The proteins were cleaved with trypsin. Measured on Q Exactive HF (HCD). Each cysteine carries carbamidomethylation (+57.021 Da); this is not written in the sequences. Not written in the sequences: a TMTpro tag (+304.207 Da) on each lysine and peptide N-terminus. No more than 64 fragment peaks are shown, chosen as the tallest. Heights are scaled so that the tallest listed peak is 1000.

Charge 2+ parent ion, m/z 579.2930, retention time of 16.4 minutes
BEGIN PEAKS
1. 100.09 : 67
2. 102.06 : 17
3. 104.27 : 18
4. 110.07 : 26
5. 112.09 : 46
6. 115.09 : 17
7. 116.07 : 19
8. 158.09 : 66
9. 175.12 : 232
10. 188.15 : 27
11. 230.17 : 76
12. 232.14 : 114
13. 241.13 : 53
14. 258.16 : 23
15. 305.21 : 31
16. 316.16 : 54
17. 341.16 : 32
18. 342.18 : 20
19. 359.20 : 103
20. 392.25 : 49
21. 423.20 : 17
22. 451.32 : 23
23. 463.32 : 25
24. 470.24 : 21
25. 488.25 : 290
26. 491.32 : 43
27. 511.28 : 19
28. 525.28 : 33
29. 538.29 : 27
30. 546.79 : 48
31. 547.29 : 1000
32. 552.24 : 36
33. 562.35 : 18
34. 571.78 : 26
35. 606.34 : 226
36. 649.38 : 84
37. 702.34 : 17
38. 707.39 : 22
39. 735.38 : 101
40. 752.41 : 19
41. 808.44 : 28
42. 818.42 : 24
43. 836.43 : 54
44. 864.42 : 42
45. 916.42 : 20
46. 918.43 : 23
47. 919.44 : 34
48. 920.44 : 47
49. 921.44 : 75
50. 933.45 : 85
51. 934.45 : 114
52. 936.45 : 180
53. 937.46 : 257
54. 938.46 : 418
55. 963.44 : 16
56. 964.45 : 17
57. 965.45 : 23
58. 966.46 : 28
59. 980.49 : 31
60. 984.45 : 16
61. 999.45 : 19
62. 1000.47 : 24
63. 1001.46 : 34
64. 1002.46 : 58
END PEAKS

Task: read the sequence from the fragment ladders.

Precursor m/z = 579.2930, charge = 2+, neutral mass = 1156.571 Da.

y ladder, read from the C-terminal end, beginning with water plus a proton (19.018):
y1 175.12: +156.10 = R
y3 423.20: +248.08 = a gap, perhaps M(+15.99) + T
y4 552.24: +129.04 = E
Difference between MH+ and the last y ion: 605.34 = an open gap

b series, read from the N-terminus, beginning at a proton (1.007):
b1 392.25: +391.24 = S with the terminal +304.21
b2 491.32: +99.07 = V
b3 606.34: +115.02 = D
b4 735.38: +129.04 = E
b5 836.43: +101.05 = T
Final b -> MH+ less water: 303.14 = a gap, perhaps M(+15.99) + R

Between the cleavages of b 836.43 and y 175.12, by the precursor mass: 147.04 = M(+15.99)

SVDETM(+15.99)R, calculated mass 1156.572 Da, is the peptide that was matched.

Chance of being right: 99%
Peak annotations: Imm-E = 102.06, Imm-R-NH3 = 112.09, y1-NH3 = 158.09, y1 = 175.12, y2-CH4SO = 258.16, tag ion = 305.21, y3-CH4SO = 359.20, b1 = 392.25, y3 = 423.20, a2 = 463.32, y4-CH4SO = 488.25, b2 = 491.32, prec-CH4SO^2 = 547.29, y4 = 552.24, b3 = 606.34, y6-CH4SO = 702.34, a4 = 707.39, b4 = 735.38, a5 = 808.44, b5-H2O = 818.42, b5 = 836.43, b6-H2O = 965.45